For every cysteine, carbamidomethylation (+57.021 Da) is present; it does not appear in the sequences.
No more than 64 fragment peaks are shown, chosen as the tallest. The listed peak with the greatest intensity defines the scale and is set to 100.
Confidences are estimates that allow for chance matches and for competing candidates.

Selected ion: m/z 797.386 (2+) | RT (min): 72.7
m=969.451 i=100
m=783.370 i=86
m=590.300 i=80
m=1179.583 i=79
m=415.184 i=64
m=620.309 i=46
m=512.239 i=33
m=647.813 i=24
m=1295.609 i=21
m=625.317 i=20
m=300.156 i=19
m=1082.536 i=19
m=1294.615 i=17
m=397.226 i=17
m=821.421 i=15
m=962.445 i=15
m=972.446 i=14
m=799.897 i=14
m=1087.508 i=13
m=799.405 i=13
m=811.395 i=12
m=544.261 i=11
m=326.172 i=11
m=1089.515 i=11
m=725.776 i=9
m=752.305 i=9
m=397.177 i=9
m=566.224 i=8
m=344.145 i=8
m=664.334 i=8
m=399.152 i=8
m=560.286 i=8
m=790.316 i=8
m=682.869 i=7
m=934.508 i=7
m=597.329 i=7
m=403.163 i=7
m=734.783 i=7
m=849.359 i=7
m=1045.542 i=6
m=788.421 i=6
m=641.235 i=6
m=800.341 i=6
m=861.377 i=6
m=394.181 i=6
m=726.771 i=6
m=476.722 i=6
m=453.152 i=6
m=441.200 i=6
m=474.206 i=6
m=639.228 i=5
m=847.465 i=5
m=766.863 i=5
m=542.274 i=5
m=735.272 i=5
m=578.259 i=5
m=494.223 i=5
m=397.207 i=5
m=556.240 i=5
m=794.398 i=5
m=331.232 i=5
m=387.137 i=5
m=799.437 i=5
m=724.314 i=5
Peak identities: b3 at 300.16 | internal LDP at 326.17 | y3 at 331.23 | internal DLD at 344.15 | b4-H2O at 397.18 | internal PIW at 397.23 | internal CEI at 403.16 | b4 at 415.18 | internal DLDP at 441.20 | internal CEIA at 474.21 | y7-NH3^2+ at 476.72 | b5-H2O at 494.22 | b5 at 512.24 | internal PIWY at 560.29 | y9^2+ at 590.30 | a6 at 597.33 | y5 at 620.31 | b6 at 625.32 | internal WYCE at 639.23 | y10^2+ at 647.81 | y6 at 783.37 | b7 at 811.40 | internal PIWYCE at 849.36 | y7 at 969.45 | y8 at 1082.54 | y9 at 1179.58 | y10 at 1294.62 | y10 M+1 at 1295.61
Possible peptides:
- ADLDPIWYCEIAK [leaning]
- ADIDPIWYCEIAK [doubtful]
Leucine and isoleucine cannot be told apart here.

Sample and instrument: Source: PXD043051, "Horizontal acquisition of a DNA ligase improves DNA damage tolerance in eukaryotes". Sample origin: Adineta vaga. Sample conditions: material: whole animal soluble protein extract. Digestion enzyme: trypsin. Mass spectrometer used: timsTOF Pro.